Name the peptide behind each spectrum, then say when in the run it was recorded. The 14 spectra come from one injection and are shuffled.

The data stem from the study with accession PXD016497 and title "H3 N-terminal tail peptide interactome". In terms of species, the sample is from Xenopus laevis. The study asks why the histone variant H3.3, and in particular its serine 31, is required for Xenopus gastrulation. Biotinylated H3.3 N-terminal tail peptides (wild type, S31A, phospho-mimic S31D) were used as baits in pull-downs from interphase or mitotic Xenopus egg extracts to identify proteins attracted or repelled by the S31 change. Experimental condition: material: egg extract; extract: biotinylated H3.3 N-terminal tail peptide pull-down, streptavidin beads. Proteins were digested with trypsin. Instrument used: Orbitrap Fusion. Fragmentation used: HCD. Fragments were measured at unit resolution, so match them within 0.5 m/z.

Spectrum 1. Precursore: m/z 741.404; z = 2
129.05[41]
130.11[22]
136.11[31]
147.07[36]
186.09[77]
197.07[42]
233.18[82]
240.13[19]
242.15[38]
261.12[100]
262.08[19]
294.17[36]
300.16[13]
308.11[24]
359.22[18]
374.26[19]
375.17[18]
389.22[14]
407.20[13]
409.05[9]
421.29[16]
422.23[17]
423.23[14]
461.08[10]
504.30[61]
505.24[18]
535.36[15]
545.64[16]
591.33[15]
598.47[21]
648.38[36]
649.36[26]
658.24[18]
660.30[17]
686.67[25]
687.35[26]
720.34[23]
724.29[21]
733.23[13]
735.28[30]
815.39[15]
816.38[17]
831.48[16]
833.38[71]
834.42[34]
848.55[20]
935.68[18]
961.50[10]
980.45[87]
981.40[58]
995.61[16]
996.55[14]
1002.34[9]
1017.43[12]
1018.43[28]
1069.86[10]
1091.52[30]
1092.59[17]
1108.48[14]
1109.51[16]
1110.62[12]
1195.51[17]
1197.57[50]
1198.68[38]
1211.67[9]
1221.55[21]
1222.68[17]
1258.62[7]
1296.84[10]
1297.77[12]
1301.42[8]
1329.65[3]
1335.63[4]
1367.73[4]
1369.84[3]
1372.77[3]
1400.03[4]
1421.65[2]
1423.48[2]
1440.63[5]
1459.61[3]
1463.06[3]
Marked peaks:
y1	147.07
y3	422.23
y4	535.36
y6	735.28
y7	848.55
y8	995.61
y10	1197.57
y11	1296.84
b2	186.09
b12	1335.63
y1-H2O	129.05
y7-NH3	831.48
y10 isotope	1198.68
ID: ANVSDFLAEIFKK - secure
RT: 91.3 min

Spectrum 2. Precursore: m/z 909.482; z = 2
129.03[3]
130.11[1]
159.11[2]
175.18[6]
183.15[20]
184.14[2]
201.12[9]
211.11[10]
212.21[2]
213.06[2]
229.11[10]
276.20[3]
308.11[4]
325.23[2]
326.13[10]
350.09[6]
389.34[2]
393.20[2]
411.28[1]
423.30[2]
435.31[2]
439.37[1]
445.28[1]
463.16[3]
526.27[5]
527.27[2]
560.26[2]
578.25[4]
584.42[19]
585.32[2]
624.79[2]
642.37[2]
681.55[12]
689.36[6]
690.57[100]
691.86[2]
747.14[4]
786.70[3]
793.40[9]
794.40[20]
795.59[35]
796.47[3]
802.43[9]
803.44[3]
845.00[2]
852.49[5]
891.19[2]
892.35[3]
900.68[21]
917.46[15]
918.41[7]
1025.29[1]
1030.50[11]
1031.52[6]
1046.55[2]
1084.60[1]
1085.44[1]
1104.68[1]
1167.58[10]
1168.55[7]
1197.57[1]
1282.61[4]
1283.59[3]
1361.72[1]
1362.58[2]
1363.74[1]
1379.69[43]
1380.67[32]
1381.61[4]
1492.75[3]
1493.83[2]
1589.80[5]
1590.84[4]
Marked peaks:
y1	175.18
y2	276.20
y4	526.27
y5	689.36
y6	802.43
y7	917.46
y8	1030.50
y9	1167.58
y9 2+	584.42
y10	1282.61
y11	1379.69
y11 2+	690.57
y12	1492.75
y13	1589.80
y13 2+	795.59
y14 2+	845.00
b2	229.11
b3	326.13
y11-H2O	1361.72
y11-H2O 2+	681.55
b2-H2O	211.11
b3-H2O	308.11
a2	201.12
prec-H2O 2+	900.68
y4 isotope	527.27
y6 isotope	803.44
y7 isotope	918.41
y8 isotope	1031.52
y9 isotope	1168.55
y10 isotope	1283.59
y11 isotope	1380.67
y12 isotope	1493.83
y13 isotope	1590.84
ID: EVPIPDHIDIYHLTR - secure
RT: 63.9 min

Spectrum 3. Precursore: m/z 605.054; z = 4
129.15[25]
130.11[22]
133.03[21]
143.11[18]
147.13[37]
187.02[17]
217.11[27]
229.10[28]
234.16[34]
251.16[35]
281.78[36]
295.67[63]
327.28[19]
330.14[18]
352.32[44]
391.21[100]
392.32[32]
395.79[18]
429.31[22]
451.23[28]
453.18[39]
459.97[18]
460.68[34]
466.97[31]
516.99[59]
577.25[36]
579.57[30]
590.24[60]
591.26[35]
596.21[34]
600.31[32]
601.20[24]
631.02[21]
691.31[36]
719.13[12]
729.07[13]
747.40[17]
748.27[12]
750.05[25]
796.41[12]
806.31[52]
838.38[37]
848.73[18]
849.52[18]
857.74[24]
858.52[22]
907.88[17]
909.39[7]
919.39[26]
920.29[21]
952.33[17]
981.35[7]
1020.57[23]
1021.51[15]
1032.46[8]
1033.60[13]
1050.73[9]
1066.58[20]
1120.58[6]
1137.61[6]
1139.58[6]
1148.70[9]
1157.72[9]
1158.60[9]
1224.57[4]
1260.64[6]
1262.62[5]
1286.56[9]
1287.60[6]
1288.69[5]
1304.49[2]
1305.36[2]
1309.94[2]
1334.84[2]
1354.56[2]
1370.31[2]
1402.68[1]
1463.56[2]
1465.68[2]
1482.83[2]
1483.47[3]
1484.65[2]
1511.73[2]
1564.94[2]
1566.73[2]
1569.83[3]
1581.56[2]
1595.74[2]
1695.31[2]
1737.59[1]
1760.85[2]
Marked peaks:
y1	147.13
y2	234.16
y9	1020.57
y10 2+	579.57
y11	1286.56
y15 2+	857.74
b2	251.16
b4	453.18
b5	590.24
b5 2+	295.67
b6 2+	352.32
b7 2+	395.79
b9	1032.46
b9 2+	516.99
b11	1260.64
b11 2+	631.02
b12 3+	466.97
b16 2+	907.88
y1-H2O	129.15
y2-NH3	217.11
y10-H2O	1139.58
b8 2+ or y8 2+	460.68
y13 2+ or b13 2+	750.05
y7 or b14 2+	806.31
b8 or y8	919.39
y9 isotope	1021.51
y11 isotope	1287.60
ID: HLSDHLSELVEHTLSDLEQSK - secure
RT: 80.8 min

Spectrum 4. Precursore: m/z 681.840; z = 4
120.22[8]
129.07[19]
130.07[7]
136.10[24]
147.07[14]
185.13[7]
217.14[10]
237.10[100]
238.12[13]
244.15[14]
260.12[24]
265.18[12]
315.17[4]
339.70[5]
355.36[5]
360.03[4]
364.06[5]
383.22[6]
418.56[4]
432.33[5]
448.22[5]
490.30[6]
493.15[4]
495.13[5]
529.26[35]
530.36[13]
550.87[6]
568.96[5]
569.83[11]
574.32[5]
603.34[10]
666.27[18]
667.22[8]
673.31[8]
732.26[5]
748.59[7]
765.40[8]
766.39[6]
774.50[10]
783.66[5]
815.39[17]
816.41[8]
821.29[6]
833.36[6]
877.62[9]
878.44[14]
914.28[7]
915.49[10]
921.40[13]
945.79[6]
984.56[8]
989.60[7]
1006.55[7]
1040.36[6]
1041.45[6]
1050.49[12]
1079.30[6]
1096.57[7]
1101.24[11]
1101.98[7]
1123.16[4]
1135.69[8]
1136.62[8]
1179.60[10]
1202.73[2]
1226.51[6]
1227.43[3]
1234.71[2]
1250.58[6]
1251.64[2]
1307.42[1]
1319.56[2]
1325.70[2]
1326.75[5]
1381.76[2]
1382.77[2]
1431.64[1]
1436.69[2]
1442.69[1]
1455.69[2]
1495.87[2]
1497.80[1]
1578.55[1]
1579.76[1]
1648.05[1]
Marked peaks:
y1	147.07
y2	260.12
y4	432.33
y5	529.26
y6	666.27
y7	765.40
y7 2+	383.22
y8	878.44
y9	1006.55
y10	1135.69
y11	1234.71
y12	1381.76
y15 2+	877.62
y17 2+	984.56
y1-H2O	129.07
a2	237.10
y5 2+ or b2	265.18
immonium Y	136.10
y5 isotope	530.36
y6 isotope	667.22
y12 isotope	1382.77
ID: TYTDFETLEKDFVEQLVHPGDLK - secure
RT: 107.3 min

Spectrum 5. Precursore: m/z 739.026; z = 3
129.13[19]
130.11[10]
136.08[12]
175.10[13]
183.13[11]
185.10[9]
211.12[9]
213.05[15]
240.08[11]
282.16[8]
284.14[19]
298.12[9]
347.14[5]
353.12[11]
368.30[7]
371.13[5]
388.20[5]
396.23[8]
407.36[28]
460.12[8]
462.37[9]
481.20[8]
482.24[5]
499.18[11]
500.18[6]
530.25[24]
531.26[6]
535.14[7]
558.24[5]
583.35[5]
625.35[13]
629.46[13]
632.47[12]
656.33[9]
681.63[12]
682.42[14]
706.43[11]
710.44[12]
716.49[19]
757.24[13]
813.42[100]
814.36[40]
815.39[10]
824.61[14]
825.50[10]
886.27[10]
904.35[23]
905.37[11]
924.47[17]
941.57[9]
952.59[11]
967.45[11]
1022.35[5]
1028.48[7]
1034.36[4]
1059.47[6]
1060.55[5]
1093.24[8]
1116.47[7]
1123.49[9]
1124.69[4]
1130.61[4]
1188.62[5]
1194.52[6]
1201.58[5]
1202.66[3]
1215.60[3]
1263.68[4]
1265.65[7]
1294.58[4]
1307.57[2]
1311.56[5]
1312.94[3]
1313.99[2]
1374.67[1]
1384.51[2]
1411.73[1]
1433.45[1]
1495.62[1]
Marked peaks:
y1	175.10
y5	530.25
y6	629.46
y7	716.49
y8	813.42
y8 2+	407.36
y9	941.57
y10	1028.48
y13	1311.56
y13 2+	656.33
b5	460.12
b8	757.24
b9	904.35
b11	1116.47
y9-NH3	924.47
y13-NH3	1294.58
b3-H2O	240.08
b9-H2O	886.27
y5 isotope	531.26
y8 isotope	814.36
b9 isotope	905.37
ID: IGSSDPEAFPDASQPSVGQVAR - secure
RT: 53.4 min

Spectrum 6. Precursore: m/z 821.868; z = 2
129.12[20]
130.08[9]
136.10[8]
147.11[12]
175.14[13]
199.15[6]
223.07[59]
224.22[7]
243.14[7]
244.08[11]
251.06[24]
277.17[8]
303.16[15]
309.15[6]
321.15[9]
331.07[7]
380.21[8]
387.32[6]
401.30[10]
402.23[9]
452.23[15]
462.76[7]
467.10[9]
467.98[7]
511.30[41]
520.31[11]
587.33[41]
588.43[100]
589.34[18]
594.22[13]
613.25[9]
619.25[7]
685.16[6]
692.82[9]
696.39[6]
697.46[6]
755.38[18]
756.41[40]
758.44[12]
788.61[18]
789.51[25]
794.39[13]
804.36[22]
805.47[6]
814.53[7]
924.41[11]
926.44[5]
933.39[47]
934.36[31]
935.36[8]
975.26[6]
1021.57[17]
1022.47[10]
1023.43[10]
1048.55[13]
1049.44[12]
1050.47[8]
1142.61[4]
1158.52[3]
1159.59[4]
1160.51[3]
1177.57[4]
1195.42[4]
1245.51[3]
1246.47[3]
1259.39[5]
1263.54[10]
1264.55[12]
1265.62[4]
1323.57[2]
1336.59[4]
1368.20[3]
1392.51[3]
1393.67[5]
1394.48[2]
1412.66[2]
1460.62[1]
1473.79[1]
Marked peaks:
y1	147.11
y3	321.15
y4	452.23
y6	594.22
y9	933.39
y10	1048.55
y12	1263.54
b2	251.06
b3	380.21
b4	467.10
b9	1049.44
y1-H2O	129.12
y3-H2O	303.16
y11-H2O	1158.52
y11-NH3	1159.59
y12-H2O	1245.51
y12-NH3	1246.47
b13-NH3	1392.51
a2	223.07
immonium Y	136.10
y9 isotope	934.36
b9 isotope	1050.47
y11-NH3 isotope	1160.51
ID: SYESQDPEIAAMSSK - secure
RT: 34.9 min

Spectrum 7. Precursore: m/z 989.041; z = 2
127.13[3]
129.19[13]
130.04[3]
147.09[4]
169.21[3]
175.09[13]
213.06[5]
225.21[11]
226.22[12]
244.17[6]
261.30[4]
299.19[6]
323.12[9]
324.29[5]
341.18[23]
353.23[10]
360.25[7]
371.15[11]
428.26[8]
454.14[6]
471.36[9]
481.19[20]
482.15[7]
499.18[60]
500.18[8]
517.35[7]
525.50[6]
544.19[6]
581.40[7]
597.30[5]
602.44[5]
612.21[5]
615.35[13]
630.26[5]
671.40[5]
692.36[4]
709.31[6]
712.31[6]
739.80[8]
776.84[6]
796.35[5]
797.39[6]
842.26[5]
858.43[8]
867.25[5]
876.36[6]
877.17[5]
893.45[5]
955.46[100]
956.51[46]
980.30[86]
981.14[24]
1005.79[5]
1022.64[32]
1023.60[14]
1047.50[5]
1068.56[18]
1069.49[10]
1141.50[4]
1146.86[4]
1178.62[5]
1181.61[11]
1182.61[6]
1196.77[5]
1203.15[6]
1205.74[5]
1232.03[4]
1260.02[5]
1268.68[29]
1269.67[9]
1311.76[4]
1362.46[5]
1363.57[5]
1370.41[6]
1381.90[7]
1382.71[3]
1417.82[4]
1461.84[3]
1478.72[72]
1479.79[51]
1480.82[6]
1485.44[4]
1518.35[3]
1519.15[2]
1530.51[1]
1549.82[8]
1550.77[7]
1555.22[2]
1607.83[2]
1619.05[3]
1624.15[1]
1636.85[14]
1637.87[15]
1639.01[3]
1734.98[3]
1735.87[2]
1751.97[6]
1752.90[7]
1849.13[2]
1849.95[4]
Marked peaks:
y1	175.09
y5	615.35
y7	858.43
y8	955.46
y9	1068.56
y10	1181.61
y11	1268.68
y12	1381.90
y13	1478.72
y13 2+	739.80
y14	1549.82
y15	1636.85
y16	1751.97
b2	226.22
b3	341.18
b4	428.26
b5	499.18
b7	709.31
b8	796.35
b10	1022.64
y5-H2O	597.30
y13-NH3	1461.84
y16-NH3	1734.98
b3-H2O	323.12
b5-H2O	481.19
b7-NH3	692.36
a5	471.36
a12	1205.74
prec-H2O 2+	980.30
b5 isotope	500.18
y8 isotope	956.51
b10 isotope	1023.60
y9 isotope	1069.49
y10 isotope	1182.61
y11 isotope	1269.67
y12 isotope	1382.71
y13 isotope	1479.79
y14 isotope	1550.77
y15 isotope	1637.87
y16-NH3 isotope	1735.87
y16 isotope	1752.90
ID: KPDSAPLSLIPNEQQLAR - secure
RT: 56.5 min

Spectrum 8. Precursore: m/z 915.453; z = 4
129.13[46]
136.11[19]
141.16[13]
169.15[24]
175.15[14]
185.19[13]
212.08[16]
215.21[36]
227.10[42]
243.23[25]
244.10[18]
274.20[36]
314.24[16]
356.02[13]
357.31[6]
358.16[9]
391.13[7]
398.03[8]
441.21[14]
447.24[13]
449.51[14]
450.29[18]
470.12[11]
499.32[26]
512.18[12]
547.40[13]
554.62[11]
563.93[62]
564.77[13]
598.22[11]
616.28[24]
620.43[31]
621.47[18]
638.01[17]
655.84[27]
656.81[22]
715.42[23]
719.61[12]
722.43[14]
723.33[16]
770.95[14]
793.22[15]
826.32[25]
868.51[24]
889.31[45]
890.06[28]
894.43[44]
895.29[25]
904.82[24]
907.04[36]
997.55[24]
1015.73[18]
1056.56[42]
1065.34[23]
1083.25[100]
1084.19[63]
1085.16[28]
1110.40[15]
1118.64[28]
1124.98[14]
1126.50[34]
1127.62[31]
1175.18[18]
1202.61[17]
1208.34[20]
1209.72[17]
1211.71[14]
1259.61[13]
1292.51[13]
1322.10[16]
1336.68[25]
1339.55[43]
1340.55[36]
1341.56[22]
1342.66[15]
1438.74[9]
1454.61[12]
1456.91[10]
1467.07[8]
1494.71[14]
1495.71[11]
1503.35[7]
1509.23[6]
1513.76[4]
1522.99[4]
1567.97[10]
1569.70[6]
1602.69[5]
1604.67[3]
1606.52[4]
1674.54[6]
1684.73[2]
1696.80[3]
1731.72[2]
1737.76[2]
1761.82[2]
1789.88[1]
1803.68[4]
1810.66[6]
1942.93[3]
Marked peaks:
y1	175.15
y11	1339.55
y12	1454.61
y14	1696.80
y18 2+	1083.25
y18 3+	722.43
y19 2+	1118.64
y20 2+	1175.18
b6	616.28
b7 2+	357.31
b10	997.55
b10 2+	499.32
b11	1126.50
b11 2+	563.93
b12 2+	620.43
b13 2+	655.84
b15	1494.71
b5-NH3	470.12
b6-H2O	598.22
b13-H2O	1292.51
b30-H2O 2+	1604.67
a1	129.13
a4	358.16
immonium Y	136.11
y11 isotope	1340.55
b15 isotope	1495.71
ID: RGTATEPQGVEIALAPEELELDPSAMTQKYEER - secure
RT: 78.2 min

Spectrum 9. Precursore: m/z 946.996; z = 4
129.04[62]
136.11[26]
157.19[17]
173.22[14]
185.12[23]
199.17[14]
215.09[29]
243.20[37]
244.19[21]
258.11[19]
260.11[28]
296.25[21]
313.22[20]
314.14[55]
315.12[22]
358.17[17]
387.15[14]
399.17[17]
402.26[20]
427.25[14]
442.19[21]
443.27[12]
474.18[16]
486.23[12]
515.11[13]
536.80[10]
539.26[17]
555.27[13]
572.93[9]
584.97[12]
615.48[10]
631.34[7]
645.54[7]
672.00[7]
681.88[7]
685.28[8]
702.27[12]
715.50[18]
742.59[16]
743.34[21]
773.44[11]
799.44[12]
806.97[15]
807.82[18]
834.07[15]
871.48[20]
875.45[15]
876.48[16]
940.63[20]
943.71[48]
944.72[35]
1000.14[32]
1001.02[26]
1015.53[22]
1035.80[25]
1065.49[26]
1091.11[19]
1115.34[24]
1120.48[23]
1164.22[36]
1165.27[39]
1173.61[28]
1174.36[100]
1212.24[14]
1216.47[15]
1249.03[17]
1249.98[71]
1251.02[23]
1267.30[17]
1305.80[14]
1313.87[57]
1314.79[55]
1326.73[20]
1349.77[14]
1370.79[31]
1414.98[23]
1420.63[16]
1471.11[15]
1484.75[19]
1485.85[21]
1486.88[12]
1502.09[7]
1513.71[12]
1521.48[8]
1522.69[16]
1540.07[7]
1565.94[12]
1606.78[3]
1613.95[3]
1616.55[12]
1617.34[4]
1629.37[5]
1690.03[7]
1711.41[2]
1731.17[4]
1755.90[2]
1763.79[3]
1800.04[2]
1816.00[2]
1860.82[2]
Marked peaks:
y3	358.17
y4	486.23
y8	875.45
y15	1484.75
y16 2+	806.97
y18 2+	943.71
y19 2+	1000.14
y20 2+	1035.80
y22 2+	1164.22
y24 2+	1249.03
y25 2+	1313.87
y25 3+	876.48
y32 3+	1120.48
b2	243.20
b3	314.14
b4	427.25
b5	555.27
b7	743.34
b27 2+	1420.63
y1-H2O	129.04
b3-H2O	296.25
a2	215.09
y15 isotope	1485.85
ID: ELALQSTSESIEGLEQALSWKPSGALIASSQSKPNK - secure
RT: 92.3 min

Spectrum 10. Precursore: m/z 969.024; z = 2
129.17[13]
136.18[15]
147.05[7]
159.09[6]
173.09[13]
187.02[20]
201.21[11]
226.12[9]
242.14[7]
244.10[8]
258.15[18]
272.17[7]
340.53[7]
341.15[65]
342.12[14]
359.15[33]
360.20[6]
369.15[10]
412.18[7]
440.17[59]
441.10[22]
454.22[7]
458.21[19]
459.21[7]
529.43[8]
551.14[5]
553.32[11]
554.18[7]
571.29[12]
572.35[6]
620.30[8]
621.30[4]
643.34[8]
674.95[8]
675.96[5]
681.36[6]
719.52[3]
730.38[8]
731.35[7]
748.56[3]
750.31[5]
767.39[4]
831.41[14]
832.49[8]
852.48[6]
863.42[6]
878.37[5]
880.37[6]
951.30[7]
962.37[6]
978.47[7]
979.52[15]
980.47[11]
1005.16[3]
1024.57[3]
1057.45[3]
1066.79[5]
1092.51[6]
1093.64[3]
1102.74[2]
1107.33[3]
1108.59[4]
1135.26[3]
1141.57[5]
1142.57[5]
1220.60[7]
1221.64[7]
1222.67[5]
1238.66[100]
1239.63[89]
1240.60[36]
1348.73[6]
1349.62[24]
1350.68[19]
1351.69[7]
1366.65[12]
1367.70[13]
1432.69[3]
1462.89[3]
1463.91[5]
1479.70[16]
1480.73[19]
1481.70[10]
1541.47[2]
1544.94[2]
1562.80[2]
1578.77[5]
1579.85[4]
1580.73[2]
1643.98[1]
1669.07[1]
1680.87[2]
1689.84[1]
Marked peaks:
y1	147.05
y5	529.43
y6	643.34
y7	730.38
y8	831.41
y9	978.47
y10	1141.57
y11	1238.66
y12	1366.65
y13	1479.70
b2	187.02
b3	258.15
b5	458.21
b6	571.29
y1-H2O	129.17
y2-H2O	242.14
y4-H2O	454.22
y11-H2O	1220.60
y12-H2O	1348.73
y12-NH3	1349.62
y12-H2O 2+	674.95
b5-H2O	440.17
b6-H2O	553.32
b7-H2O	681.36
a2	159.09
b4-H2O or y3-H2O	341.15
b4 or y3	359.15
immonium Y	136.18
b5-H2O isotope	441.10
b5 isotope	459.21
y8 isotope	832.49
y11 isotope	1239.63
y12-NH3 isotope	1350.68
y12 isotope	1367.70
y13 isotope	1480.73
ID: DAATVLQPYFTSNGLVIK - probable or DAATVLQPYFTSNGVLIK - outside chance
These differ by one swap of neighbours.
RT: 96.3 min

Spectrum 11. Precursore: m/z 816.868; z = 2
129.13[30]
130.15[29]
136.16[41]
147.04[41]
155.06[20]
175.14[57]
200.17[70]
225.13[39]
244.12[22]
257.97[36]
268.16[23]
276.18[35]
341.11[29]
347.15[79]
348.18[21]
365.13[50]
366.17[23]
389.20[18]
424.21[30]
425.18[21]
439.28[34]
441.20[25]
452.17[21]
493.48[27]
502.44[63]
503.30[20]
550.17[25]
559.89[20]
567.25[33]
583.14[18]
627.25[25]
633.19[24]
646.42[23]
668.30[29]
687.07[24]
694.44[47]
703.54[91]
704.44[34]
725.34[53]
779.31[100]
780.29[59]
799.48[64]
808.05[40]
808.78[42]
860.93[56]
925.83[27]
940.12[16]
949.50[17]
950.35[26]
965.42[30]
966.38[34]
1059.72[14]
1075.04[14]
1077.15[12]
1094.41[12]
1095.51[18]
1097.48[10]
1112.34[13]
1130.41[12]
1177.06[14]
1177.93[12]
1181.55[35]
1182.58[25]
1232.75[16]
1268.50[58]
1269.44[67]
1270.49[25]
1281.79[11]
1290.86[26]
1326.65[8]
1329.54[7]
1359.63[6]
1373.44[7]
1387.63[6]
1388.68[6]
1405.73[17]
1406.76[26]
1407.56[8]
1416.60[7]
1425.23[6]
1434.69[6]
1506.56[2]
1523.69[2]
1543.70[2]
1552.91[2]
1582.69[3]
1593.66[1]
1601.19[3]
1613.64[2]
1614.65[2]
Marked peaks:
y1	147.04
y2	276.18
y3	439.28
y4	567.25
y6	779.31
y7	965.42
y8	1094.41
y9	1181.55
y10	1268.50
y11 2+	703.54
b3	365.13
b4	452.17
b6	668.30
y1-H2O	129.13
y4-NH3	550.17
y11-H2O	1387.63
y11-NH3	1388.68
b3-H2O	347.15
a2	200.17
a4	424.21
a11	1329.54
prec-H2O 2+	808.05
prec-NH3 2+	808.78
immonium Y	136.16
y6 isotope	780.29
y9 isotope	1182.58
ID: NIHSSEWPDQYEK - secure
RT: 15.8 min

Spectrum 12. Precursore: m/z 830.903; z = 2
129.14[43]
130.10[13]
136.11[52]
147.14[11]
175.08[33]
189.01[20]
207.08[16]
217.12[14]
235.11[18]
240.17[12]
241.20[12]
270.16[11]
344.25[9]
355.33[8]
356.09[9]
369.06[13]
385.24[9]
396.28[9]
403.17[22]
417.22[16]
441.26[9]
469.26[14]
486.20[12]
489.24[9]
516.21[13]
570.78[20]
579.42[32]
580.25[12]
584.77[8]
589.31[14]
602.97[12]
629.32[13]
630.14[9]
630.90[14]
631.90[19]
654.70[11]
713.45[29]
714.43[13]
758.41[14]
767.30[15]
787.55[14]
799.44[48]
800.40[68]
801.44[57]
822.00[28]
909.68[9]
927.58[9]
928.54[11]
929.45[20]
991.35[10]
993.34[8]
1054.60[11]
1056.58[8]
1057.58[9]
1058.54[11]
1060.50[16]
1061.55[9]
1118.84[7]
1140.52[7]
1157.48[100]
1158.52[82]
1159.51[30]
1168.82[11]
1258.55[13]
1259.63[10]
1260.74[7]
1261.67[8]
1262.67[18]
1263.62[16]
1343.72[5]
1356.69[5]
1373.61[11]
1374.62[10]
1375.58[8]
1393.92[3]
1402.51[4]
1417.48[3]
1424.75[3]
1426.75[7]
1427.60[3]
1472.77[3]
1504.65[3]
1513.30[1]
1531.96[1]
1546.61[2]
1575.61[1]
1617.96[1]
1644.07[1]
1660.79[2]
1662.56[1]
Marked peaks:
y1	175.08
y3	417.22
y4	516.21
y5	629.32
y6	758.41
y9	1060.50
y10	1157.48
y10 2+	579.42
y11	1258.55
y12	1373.61
y13	1472.77
b2	189.01
b4	403.17
y10-NH3	1140.52
y12-NH3	1356.69
b3-H2O	270.16
b4-H2O	385.24
b5-H2O	486.20
prec-H2O 2+	822.00
y9 isotope	1061.55
y10 isotope	1158.52
y11 isotope	1259.63
y12 isotope	1374.62
ID: TSVDTPGNMELVQNR - secure
RT: 41.1 min

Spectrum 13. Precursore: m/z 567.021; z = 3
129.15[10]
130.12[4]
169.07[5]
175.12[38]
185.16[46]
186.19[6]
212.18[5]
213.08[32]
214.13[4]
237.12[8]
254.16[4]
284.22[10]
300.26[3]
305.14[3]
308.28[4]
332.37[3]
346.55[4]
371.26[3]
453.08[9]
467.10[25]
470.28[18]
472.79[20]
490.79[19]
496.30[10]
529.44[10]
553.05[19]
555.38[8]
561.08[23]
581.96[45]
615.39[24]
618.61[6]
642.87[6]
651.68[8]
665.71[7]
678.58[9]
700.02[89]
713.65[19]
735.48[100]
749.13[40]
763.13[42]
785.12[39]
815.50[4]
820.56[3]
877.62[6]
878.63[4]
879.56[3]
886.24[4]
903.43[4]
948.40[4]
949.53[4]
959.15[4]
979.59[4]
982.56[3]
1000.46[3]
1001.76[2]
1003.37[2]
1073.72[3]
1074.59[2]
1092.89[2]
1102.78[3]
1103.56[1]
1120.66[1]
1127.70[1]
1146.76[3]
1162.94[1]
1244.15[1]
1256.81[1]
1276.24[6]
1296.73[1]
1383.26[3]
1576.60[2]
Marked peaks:
y1	175.12
y4	470.28
y11 2+	581.96
y13 3+	472.79
y14 3+	496.30
y15 3+	529.44
b2	213.08
b3	284.22
b8	820.56
b9	877.62
b11	1073.72
b12 2+	615.39
b14 2+	713.65
b15 2+	763.13
y4-NH3	453.08
y9-NH3	949.53
a2	185.16
y13-NH3 3+ or y13-H2O 3+	467.10
prec-H2O 3+	561.08
b9 isotope	878.63
b11 isotope	1074.59
ID: LVAPRPVSGPVRPVVR - secure
RT: 20.3 min

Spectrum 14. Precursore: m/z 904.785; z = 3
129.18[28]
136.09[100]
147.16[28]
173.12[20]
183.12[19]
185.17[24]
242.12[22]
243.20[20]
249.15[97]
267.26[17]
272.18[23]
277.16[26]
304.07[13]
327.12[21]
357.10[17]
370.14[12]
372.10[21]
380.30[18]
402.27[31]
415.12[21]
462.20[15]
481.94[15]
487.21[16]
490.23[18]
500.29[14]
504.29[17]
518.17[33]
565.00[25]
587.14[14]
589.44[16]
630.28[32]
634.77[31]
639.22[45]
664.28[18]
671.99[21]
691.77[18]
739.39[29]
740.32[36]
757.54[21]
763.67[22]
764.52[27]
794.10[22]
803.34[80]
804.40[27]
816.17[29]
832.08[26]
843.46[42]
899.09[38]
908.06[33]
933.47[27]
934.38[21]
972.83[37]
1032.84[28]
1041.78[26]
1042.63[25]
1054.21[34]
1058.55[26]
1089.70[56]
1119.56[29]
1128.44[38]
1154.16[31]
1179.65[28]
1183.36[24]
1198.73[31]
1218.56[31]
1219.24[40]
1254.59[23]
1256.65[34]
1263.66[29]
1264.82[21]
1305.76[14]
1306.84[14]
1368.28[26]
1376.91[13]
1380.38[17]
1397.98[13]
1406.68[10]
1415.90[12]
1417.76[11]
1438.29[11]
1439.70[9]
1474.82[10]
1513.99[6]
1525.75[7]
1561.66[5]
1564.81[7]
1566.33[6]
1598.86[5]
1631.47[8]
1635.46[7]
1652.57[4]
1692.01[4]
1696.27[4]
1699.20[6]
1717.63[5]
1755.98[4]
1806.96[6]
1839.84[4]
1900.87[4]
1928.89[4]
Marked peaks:
y1	147.16
y4	487.21
y10	1263.66
y11	1376.91
y12	1513.99
y12 2+	757.54
y14 2+	843.46
y15 2+	908.06
y16 2+	972.83
y17 2+	1054.21
y18 2+	1089.70
y19 2+	1154.16
y20 2+	1218.56
b2	277.16
b9	1128.44
b14	1692.01
y1-H2O	129.18
a2	249.15
prec-H2O 3+	899.09
immonium Y	136.09
y10 isotope	1264.82
ID: YLEEAYEETAHIIEYNKELQVK - secure
RT: 72.4 min